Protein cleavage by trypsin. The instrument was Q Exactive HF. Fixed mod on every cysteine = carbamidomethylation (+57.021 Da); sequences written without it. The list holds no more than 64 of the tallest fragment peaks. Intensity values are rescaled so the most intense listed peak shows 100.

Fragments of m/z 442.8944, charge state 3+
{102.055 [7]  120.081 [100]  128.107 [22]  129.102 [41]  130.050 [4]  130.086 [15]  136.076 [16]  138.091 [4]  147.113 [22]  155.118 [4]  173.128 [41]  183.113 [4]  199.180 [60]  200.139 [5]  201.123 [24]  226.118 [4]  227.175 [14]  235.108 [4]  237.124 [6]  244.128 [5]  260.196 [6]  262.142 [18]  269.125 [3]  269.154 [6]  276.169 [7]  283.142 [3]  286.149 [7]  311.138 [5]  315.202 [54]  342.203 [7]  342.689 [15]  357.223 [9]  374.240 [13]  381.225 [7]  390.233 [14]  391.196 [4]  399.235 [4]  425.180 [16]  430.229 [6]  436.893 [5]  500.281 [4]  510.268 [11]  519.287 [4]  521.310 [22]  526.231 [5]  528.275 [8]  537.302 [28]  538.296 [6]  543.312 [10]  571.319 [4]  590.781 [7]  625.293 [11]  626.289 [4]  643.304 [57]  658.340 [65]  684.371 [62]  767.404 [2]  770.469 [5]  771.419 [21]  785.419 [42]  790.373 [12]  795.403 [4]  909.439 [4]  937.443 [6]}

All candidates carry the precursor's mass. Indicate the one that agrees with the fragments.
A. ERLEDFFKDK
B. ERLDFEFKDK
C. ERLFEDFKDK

Select A (ERLEDFFKDK). Matches (b and y ions) = 14 for A, 10 for B and 11 for C.

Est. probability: 0.99
Peaks accounted for: 102.055 a1; 120.081 imm. F; 129.102 y1-H2O; 130.086 y1-NH3; 147.113 y1; 244.128 y2-H2O; 262.142 y2; 269.125 b2-NH3; 269.154 y4++; 276.169 int(FK); 286.149 b2; 342.689 y5++; 381.225 b3-H2O; 390.233 y3; 391.196 y6-H2O++; 399.235 b3; 436.893 p-H2O+++; 500.281 a4; 510.268 b4-H2O; 519.287 y4-H2O; 528.275 b4; 537.302 y4; 590.781 b9++; 625.293 b5-H2O; 643.304 b5; 684.371 y5; 790.373 b6; 937.443 b7